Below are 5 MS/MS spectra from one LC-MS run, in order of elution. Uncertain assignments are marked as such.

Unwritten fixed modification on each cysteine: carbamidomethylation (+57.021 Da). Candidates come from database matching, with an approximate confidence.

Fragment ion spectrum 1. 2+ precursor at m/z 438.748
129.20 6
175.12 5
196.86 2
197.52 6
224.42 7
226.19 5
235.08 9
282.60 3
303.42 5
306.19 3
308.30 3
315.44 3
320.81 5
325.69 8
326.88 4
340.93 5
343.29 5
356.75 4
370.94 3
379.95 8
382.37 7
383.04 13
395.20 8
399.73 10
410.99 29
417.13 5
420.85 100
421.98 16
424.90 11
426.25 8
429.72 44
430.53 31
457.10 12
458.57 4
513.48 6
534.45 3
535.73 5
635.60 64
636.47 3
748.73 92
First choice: KITSSGQR (0.80)
Identified fragments: 303.42 is y2; 315.44 is a3; 325.69 is b3-H2O; 429.72 is prec-H2O^2; 534.45 is y5; 635.60 is y6; 636.47 is y6 isotope; 748.73 is y7

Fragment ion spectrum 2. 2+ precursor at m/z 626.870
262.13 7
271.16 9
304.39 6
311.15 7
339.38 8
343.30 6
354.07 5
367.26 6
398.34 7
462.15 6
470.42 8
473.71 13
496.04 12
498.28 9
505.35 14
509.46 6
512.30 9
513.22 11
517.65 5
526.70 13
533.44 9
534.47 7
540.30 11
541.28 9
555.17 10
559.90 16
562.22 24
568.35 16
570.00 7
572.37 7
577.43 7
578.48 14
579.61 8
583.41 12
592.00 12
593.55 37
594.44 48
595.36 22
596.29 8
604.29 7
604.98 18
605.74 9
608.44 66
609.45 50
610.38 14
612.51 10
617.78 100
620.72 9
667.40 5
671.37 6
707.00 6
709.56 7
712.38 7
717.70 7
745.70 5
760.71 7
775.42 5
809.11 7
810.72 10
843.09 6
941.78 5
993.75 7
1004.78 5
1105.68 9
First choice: not identified

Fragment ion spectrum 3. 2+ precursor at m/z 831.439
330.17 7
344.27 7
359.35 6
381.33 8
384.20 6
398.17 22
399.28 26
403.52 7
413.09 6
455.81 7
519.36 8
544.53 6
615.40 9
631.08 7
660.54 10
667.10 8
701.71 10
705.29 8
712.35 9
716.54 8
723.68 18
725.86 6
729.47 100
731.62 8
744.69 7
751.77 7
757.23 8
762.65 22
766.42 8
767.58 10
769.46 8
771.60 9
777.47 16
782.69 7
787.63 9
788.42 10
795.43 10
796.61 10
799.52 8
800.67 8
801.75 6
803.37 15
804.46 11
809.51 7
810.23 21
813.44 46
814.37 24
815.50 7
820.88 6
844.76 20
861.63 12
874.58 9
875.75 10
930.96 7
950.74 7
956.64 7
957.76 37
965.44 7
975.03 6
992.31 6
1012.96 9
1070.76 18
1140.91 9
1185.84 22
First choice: SELFDLLDPLKSER (0.99)
Calculated mass: 1660.8672 Da | Explained intensity: 32% | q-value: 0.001 | Stretches of unproven order: P9-L10, K11-R14
Identified fragments: 330.17 is b3; 519.36 is y4; 667.10 is y11^2; 723.68 is y12^2; 729.47 is y6; 788.42 is y13^2; 800.67 is b7-H2O; 844.76 is y7; 957.76 is y8; 1070.76 is y9; 1185.84 is y10

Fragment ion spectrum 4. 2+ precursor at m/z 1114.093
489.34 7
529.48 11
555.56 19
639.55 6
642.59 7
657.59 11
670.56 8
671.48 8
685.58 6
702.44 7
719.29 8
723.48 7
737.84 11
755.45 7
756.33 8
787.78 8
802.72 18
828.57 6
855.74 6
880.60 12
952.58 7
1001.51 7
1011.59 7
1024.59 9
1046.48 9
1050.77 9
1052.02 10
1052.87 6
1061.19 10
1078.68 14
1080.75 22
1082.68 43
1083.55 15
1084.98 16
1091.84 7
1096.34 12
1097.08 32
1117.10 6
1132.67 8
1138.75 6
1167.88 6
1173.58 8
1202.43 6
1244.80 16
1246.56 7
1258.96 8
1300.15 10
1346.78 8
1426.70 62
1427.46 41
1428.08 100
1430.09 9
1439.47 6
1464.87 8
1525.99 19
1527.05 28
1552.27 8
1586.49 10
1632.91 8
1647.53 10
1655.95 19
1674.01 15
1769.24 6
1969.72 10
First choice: LGAAM(+15.99)LEVPYANLLLSFNFK (0.90)
Calculated mass: 2226.1759 Da | Explained intensity: 21% | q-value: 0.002 | Stretches of unproven order: L1-E7, P9-A11, S16-K20
Identified fragments: 555.56 is y4 or b6-H2O; 642.59 is y5; 702.44 is b7; 755.45 is y6; 880.60 is b9-H2O; 1078.68 is y9-NH3; 1132.67 is b11; 1246.56 is b12; 1426.70 is y12; 1525.99 is y13; 1655.95 is b16-NH3

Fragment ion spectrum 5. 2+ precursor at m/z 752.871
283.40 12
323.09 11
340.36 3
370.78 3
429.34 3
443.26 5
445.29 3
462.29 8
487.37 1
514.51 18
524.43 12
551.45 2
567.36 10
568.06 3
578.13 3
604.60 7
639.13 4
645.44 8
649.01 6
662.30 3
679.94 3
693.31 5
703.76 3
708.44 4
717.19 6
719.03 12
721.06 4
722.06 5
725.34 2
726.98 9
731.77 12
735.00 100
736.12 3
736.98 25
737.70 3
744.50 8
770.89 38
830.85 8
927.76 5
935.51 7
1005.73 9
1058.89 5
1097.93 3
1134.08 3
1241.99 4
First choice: no confident match

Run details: Derived from Arabidopsis thaliana. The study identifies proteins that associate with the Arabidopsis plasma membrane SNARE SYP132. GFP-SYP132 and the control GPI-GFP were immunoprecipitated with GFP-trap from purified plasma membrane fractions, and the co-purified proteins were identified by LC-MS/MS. Experimental condition: material: plasma membrane fraction, GFP-trap co-immunoprecipitate. enzyme=trypsin. MS instrument: LTQ Orbitrap Elite | fragmentation: CID. Fragment masses are of low resolution, good to about 0.5 m/z.